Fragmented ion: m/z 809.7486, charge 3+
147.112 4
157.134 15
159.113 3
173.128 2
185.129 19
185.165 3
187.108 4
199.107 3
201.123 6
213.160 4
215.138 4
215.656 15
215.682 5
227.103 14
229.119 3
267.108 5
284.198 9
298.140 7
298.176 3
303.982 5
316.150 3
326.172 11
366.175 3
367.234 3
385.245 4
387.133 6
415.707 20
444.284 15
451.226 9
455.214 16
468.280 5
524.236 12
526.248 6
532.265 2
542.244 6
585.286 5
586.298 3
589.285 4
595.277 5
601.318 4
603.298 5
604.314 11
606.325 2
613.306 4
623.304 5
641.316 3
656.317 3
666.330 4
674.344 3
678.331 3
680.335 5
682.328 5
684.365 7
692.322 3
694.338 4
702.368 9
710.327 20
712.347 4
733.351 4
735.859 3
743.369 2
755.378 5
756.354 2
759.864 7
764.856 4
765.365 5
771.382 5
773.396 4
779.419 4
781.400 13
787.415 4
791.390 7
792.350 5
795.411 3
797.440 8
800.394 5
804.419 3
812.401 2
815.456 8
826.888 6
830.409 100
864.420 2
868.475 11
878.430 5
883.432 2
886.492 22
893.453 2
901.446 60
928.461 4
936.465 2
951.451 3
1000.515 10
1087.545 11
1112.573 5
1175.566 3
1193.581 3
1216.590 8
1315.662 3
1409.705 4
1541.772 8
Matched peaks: y1 147.11; y4 444.28; y5 604.31; y6 733.35; y7 830.41; y7^2 415.71; y8 901.45; y8^2 451.23; y9 1000.52; y10 1087.55; y11 1216.59; y12 1315.66; y14 1541.77; y14^2 771.38; b2 185.13; b3 284.20; b4 385.25; b6 601.32; b7 702.37; b8 815.46; b9 886.49; b11 1112.57; y5-H2O 586.30; y7-H2O 812.40; y8-H2O 883.43; b4-H2O 367.23; b5-H2O 468.28; b7-H2O 684.37; b8-H2O 797.44; b9-H2O 868.48; b14-H2O 1409.71; a2 157.13; SV-CO internal 159.11; VT-CO internal 173.13; IV-CO internal 185.17; SV internal 187.11; PE-CO internal 199.11; VT internal 201.12; IV internal 213.16; TL internal 215.14; PE internal 227.10; EV internal 229.12; APE internal 298.14; PSL internal 298.18; VES internal 316.15; PEV internal 326.17; PEC[Carbamidomethyl] internal 387.13; PEVE internal 455.21; PEVES internal 542.24; PEVESV internal 641.32
Possible peptides: {"AIVTTDTLAPEVESVAPEC[Carbamidomethyl]PSLK": "99%"}
Molecular formula: C105H175N25O38S | Calculated monoisotopic mass: 2426.2251 Da | From protein: Acyl-coenzyme A synthetase ACSM1, mitochondrial (ACSM1, Q9BEA2) | Position in protein: 161-183 | Protein's organism: Bos taurus | Precursor neutral mass: 2426.224 Da

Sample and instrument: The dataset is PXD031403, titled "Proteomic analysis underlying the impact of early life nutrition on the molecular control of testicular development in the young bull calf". Sample: Bos taurus. Conditions of this sample: material: testes parenchyma. The protease used was trypsin. The peptide ions were fragmented by HCD; the mass spectrometer was Q Exactive.